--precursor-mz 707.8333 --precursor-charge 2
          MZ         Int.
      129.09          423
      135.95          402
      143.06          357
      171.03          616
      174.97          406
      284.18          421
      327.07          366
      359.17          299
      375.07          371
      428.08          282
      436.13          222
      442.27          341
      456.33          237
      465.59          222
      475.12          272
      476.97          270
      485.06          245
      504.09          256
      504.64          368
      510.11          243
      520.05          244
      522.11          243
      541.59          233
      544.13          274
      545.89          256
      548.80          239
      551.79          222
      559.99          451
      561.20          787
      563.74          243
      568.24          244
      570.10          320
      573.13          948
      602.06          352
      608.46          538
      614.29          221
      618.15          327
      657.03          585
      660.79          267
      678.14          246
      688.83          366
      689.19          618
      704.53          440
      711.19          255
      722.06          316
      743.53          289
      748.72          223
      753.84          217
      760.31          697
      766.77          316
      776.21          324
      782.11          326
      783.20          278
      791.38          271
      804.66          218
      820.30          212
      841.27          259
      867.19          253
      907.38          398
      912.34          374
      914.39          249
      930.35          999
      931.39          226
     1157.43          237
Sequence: AVSSYFAANENNK
Estimated confidence: 99%
Close rivals: none
Elemental formula: C61H91N17O22
Intensity explained: 23%
Protein: Glycoside hydrolase family 42 N-terminal domain-containing protein (Tery_4433, Q10WF4)
Taxon: Trichodesmium erythraeum
Ion assignments: 760.31: y7; 689.19: y6; 171.03: b2; 129.09: y1-H2O; 135.95: imm(Y); 907.38: y8; 375.07: y3; 327.07: b4-H2O; 143.06: a2; 618.15: y5; 504.09: y4; 1157.43: y10

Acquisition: Sample species: Trichodesmium erythraeum IMS101. Sample conditions: strain: IMS101. The peptides come from proteins digested with trypsin. Instrument | Orbitrap Fusion. Fragment m/z values are accurate only to about 0.5.